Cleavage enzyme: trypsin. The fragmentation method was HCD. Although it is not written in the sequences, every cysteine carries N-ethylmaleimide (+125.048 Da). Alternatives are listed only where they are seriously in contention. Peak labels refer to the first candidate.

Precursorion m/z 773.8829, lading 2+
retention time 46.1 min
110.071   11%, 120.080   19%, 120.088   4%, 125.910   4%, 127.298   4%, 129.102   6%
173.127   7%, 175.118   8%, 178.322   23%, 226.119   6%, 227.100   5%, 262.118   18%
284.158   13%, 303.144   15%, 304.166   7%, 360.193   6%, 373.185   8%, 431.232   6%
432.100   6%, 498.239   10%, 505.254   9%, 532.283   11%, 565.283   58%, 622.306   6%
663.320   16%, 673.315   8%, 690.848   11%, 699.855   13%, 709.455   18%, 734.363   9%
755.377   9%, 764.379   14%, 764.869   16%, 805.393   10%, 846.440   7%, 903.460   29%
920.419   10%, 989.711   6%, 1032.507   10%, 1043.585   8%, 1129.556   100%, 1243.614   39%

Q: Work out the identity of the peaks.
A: 120.080 is F immonium, 129.102 is a2, 175.118 is y1, 227.100 is internal PE, 262.118 is internal FN, 304.166 is b3, 360.193 is y3, 431.232 is y4, 498.239 is b5-NH3, 532.283 is y5, 565.283 is y11²⁺, 622.306 is y12²⁺, 764.869 is prec-H2O²⁺, 846.440 is y8, 903.460 is y9, 1032.507 is y10, 1129.556 is y11, 1243.614 is y12

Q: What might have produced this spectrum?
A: {"GVFNPEGSNLTAGQR": 0.99}